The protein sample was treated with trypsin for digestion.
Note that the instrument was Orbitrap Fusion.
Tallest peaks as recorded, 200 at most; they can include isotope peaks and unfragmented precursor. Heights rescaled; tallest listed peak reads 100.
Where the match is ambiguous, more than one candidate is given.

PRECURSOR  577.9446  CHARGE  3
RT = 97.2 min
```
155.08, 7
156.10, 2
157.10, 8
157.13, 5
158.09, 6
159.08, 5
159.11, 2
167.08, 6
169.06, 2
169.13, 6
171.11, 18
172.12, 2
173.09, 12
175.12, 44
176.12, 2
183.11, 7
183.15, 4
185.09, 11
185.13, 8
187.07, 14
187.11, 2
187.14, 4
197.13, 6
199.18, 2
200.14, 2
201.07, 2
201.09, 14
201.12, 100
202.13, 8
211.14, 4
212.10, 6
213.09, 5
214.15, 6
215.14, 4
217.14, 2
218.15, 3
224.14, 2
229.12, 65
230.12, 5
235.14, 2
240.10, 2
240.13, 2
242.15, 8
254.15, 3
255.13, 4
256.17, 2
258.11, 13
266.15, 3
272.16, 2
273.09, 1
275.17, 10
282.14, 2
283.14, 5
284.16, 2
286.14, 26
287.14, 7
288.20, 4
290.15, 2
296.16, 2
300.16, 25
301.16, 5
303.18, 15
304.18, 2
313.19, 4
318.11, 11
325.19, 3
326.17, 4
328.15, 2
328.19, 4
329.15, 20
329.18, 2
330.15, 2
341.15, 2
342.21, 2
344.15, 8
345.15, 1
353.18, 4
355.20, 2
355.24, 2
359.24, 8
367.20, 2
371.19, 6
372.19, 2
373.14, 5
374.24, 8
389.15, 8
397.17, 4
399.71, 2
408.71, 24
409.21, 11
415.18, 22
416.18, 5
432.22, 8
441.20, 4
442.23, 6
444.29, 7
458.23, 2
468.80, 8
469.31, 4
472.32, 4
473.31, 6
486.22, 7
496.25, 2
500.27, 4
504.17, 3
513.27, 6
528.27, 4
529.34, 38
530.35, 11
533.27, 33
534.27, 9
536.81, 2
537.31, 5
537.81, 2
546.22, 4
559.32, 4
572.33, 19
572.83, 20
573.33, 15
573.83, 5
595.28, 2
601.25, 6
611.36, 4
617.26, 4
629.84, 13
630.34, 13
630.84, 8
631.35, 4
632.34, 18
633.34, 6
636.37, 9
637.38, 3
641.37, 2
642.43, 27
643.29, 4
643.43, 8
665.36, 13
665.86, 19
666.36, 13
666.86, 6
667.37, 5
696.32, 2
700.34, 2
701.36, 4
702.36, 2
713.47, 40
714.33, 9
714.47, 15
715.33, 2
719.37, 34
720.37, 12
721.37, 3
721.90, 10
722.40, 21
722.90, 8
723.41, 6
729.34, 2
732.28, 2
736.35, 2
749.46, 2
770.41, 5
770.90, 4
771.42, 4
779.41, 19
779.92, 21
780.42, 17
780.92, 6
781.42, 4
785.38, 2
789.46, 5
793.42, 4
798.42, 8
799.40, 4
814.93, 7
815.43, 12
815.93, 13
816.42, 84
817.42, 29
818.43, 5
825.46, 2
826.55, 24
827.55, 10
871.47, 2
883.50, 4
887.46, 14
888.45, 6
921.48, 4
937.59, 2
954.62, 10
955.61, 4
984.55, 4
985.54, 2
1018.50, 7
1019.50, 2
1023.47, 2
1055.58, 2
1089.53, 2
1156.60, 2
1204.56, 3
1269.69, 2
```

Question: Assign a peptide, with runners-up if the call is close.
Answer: DLADIDAMAPSVTEGAR, 0.99

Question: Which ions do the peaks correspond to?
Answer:
* 175.12 = y1
* 303.18 = y3
* 432.22 = y4
* 533.27 = y5
* 632.34 = y6
* 719.37 = y7
* 816.42 = y8
* 408.71 = y8(2+)
* 887.46 = y9
* 1018.50 = y10
* 1089.53 = y11
* 1204.56 = y12
* 229.12 = b2
* 300.16 = b3
* 415.18 = b4
* 528.27 = b5
* 643.29 = b6
* 714.33 = b7
* 158.09 = y1-17
* 701.36 = y7-18
* 798.42 = y8-18
* 799.40 = y8-17
* 399.71 = y8-18(2+)
* 282.14 = b3-18
* 397.17 = b4-18
* 696.32 = b7-18
* 201.12 = a2
* 272.16 = a3
* 500.27 = a5
* 157.10 = internal-PS-28
* 157.13 = internal-LA-28
* 159.08 = internal-AD-28
* 159.11 = internal-SV-28
* 167.08 = internal-PS-18
* 185.09 = internal-PS
* 185.13 = internal-LA
* 187.07 = internal-AD
* 187.11 = internal-SV
* 240.10 = internal-EGA-18
* 258.11 = internal-EGA
* 266.15 = internal-PSV-18
* 284.16 = internal-PSV
* 318.11 = internal-DAM
* 344.15 = internal-DID
* 355.20 = internal-APSV
* 389.15 = internal-DAMA
* 176.12 = y1 isotope
* 202.13 = a2 isotope
* 230.12 = b2 isotope
* 301.16 = b3 isotope
* 304.18 = y3 isotope
* 345.15 = internal-DID isotope
* 409.21 = y8(2+) isotope
* 416.18 = b4 isotope
* 534.27 = y5 isotope
* 633.34 = y6 isotope
* 702.36 = y7-18 isotope
* 715.33 = b7 isotope
* 720.37 = y7 isotope
* 721.37 = y7 2nd isotope
* 817.42 = y8 isotope
* 818.43 = y8 2nd isotope
* 888.45 = y9 isotope
* 1019.50 = y10 isotope
Likely interfering peptide: AEQLALGIALR, 2+, precursor 577.85. Ions: b2 201.09, y2 288.20, b3 329.15, y3 359.24, b4 442.23, y4 472.32, b5 513.27, y5 529.34, y6 642.43, y7 713.47, y8 826.55